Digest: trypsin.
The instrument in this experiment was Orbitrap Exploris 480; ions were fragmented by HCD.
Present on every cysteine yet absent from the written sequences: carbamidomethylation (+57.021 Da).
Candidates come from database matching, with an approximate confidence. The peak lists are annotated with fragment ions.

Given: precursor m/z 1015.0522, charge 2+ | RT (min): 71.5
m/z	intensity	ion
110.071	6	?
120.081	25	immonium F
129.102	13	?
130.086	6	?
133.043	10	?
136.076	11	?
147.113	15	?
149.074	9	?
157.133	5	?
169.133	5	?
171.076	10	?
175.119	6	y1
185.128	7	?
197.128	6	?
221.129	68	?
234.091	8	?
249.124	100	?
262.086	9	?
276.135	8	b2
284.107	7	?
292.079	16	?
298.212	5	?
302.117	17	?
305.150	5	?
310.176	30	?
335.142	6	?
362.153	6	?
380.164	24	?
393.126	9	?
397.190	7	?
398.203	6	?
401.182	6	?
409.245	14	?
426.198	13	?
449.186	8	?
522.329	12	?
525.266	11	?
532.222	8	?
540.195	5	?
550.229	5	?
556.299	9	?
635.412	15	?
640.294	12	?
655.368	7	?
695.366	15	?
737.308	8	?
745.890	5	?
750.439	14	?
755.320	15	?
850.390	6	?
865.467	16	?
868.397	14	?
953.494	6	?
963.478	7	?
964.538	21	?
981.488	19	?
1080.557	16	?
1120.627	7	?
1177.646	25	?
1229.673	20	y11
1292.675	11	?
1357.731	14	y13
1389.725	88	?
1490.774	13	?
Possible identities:
1) FQPVTVGAPSVEDTISILR (low, 60%)
Neutral mass: 2028.090 Da